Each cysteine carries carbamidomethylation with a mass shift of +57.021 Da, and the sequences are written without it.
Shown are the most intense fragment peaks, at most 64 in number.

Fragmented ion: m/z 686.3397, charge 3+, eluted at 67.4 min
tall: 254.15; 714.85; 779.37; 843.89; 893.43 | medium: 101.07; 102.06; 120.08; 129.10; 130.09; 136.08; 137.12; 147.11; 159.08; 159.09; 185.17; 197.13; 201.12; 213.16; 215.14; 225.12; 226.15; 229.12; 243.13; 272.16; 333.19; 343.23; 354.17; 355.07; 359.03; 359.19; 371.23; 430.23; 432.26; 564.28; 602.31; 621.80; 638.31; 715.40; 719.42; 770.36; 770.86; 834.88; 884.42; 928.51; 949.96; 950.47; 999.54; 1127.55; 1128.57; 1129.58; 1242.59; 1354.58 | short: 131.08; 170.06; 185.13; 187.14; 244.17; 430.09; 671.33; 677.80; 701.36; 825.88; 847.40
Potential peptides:
#1 GTIVEESVN[+0.9840]GHRTEDVWK - 99%
Modifications: deamidation on N9; Molecular formula: C88H137N25O32; Calculated monoisotopic mass: 2055.9861 Da; Mass error: +5.4 ppm; Backbone bonds with an ion: 11 of 17; Protein match: Retrotransposon-like protein 1 (RTL1, A6NKG5); Position in protein: 670-687; Protein's organism: Homo sapiens; Measured neutral mass: 2055.997 Da; Residues the ladder does not order: G1-T2, G10-D15
Peak identities:
y1+: 147.11
y2+: 333.19
y3+: 432.26
y9+: 1127.55
y9++: 564.28
y10+: 1242.59
y10++: 621.80
y11++: 671.33
y12++: 714.85
y13++: 779.37
y14++: 843.89
y15++: 893.43
y16++: 949.96
b2+: 159.08
b3+: 272.16
b4+: 371.23
y1-H2O+: 129.10
y1-NH3+: 130.09
y13-H2O++: 770.36
y13-NH3++: 770.86
y14-H2O++: 834.88
y15-H2O++: 884.42
b3-H2O+: 254.15
a2+: 131.08
a3+: 244.17
a4+: 343.23
internal-IV-CO: 185.17
internal-TI-CO: 187.14
internal-TI-H2O: 197.13
internal-VE-CO: 201.12
internal-IV: 213.16
internal-TI: 215.14
internal-VE: 229.12
E immonium: 102.06
W immonium: 159.09
y16++ M+1: 950.47
Probable co-eluting peptide: ELEANVLATAPDK [z=2] - b2+ 243.13, y3+ 359.19, y4+ 430.23, y6+ 602.31, y7+ 715.40, y9+ 928.51, y10+ 999.54

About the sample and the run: The sample was prepared from Homo sapiens. Sample details: strain: SH-SY5Y; material: cells; genotype: tetracycline-inducible TrkA expression, induced; treatment: NGF, unstimulated control (SILAC mix); method: Q Exactive, triple SILAC labelling; extract: TrkA interactome pull-down; silac time points: 0, 5, 10 min. Proteolysis: trypsin. Ion dissociation was performed by HCD.